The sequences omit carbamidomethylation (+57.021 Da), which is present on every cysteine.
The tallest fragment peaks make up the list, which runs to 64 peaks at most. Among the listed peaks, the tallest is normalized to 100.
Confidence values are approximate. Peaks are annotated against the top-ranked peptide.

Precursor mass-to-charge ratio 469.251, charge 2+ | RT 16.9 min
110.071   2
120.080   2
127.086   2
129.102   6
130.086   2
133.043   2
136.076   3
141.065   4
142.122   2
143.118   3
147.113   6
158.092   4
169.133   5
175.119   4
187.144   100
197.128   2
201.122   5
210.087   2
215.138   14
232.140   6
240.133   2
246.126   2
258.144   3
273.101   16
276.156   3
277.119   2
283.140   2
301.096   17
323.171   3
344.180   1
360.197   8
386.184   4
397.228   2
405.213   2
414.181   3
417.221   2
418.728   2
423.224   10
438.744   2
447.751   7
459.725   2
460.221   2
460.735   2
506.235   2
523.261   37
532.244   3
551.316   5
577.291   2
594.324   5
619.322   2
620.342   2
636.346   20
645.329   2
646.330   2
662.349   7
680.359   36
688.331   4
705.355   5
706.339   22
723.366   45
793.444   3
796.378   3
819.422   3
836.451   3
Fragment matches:
  147.113 y1
  276.156 y2
  423.224 y3
  594.324 y4
  723.366 y5
  836.451 y6
  418.728 y6(2+)
  215.138 b2
  344.180 b3
  258.144 b4(2+)
  662.349 b5
  129.102 y1-18
  130.086 y1-17
  405.213 y3-18
  705.355 y5-18
  706.339 y5-17
  819.422 y6-17
  197.128 b2-18
  645.329 b5-17
  187.144 a2
  460.735 p-17(2+)
  277.119 internal FE
  120.080 F immonium
Proposed peptides:
1. TIEK(carb)FEK (confidence 90%)
Elemental formula: C42H68N10O14 | Theoretical neutral mass: 936.4916 Da | Matched intensity: 51% | Bonds covered: 6 of 6 | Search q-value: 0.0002 | Observed mass: 936.487 Da

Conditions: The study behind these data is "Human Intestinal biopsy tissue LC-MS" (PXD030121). The biological source of the sample is Homo sapiens. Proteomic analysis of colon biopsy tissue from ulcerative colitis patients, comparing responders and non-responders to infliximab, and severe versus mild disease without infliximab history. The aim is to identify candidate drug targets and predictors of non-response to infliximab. Sample details: material: colon biopsy tissue; clinical group: severe ulcerative colitis; treatment: none (no infliximab history). Peptides were generated by digestion with trypsin. These are HCD spectra acquired on Orbitrap Exploris 480.